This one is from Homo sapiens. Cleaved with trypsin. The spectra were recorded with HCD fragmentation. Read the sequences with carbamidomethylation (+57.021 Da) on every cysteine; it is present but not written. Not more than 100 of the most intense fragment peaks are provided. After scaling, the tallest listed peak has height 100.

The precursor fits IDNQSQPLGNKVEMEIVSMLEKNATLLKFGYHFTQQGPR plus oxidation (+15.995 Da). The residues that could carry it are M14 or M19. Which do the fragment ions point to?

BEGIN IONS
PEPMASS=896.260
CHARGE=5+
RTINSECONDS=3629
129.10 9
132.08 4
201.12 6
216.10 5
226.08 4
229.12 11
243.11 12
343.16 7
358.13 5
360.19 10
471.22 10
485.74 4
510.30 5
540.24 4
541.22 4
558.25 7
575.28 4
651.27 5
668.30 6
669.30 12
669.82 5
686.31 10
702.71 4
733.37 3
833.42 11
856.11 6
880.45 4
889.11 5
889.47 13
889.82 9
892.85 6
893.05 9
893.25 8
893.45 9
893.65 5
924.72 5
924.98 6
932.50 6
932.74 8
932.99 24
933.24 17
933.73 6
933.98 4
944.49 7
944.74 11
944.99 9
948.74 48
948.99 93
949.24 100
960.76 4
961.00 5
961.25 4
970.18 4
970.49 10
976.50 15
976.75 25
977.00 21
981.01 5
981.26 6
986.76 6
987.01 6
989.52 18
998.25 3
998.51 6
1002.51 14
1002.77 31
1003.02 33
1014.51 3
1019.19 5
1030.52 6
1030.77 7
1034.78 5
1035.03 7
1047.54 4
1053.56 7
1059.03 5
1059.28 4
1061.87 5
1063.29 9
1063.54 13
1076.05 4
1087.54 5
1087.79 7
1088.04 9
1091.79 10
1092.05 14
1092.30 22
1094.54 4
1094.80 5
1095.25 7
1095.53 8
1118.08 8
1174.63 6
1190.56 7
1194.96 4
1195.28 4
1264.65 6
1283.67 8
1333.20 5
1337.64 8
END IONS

Assigned site M14: IDNQSQPLGNKVEM[+15.9949]EIVSMLEKNATLLKFGYHFTQQGPR. Ion evidence (y22+++ at 856.11, y22++ at 1283.67 and y23++ at 1333.20) fits M14, not M19.

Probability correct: 95%
Peak assignments: 989.52 (y17++) | 833.42 (y7) | 229.12 (b2) | 970.49 (y8) | 471.22 (b4) | 686.31 (b6) | 893.05 (parent-NH3^5 iso1) | 893.45 (parent-NH3^5 iso3) | 893.25 (parent-NH3^5 iso2) | 1118.08 (y19++) | 1283.67 (y22++) | 1337.64 (y11) | 1190.56 (y10) | 343.16 (b3) | 558.25 (b5) | 1053.56 (y18++) | 668.30 (b6-H2O) | 1264.65 (b33+++) | 932.50 (y16++) | 201.12 (a2) | 1174.63 (y20++) | 856.11 (y22+++) | 892.85 (parent-NH3^5) | 1061.87 (y27+++) | 981.01 (y17-NH3++) | 1333.20 (y23++) | 485.74 (y8++) | 702.71 (y18+++) | 540.24 (b5-H2O) | 541.22 (b5-NH3) | 1047.54 (b28+++) | 733.37 (y12++)